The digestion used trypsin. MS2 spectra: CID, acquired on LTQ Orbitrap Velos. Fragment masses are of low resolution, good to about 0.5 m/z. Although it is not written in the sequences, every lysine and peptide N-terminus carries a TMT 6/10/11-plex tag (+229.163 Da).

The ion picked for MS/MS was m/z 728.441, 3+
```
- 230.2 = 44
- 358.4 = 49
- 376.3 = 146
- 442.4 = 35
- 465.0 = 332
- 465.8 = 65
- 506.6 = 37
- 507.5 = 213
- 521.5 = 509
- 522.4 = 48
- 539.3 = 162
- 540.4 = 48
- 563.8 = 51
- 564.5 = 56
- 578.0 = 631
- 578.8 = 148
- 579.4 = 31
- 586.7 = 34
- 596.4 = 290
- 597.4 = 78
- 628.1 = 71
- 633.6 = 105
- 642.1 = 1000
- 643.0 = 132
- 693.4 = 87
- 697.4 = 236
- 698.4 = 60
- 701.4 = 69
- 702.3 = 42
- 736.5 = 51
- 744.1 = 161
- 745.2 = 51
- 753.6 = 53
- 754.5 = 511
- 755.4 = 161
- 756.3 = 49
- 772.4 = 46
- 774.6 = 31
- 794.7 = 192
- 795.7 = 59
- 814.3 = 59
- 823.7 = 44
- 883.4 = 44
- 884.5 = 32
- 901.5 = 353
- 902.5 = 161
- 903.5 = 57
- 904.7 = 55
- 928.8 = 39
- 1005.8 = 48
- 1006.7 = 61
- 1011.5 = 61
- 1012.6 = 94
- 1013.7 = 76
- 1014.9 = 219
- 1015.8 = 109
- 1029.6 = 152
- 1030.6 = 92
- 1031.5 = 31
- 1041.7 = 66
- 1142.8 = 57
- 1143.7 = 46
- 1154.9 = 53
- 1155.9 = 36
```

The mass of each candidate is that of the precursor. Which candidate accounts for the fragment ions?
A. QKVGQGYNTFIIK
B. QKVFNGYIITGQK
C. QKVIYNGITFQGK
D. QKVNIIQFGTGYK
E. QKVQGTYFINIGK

Answer D: QKVNIIQFGTGYK.

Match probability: 0.99
Identified fragments:
* 376.3 = y1
* 465.0 = b4^2
* 521.5 = b5^2
* 539.3 = y2
* 540.4 = y2 iso1
* 578.0 = b6^2
* 596.4 = y3
* 597.4 = y3 iso1
* 642.1 = b7^2
* 697.4 = y4
* 736.5 = y5-18
* 744.1 = b9^2
* 754.5 = y5
* 755.4 = y5 iso1
* 794.7 = b10^2
* 901.5 = y6
* 902.5 = y6 iso1
* 1011.5 = y7-18
* 1012.6 = y7-17
* 1029.6 = y7
* 1030.6 = y7 iso1
* 1041.7 = b5
* 1142.8 = y8
* 1143.7 = y8 iso1
* 1154.9 = b6
* 1155.9 = b6 iso1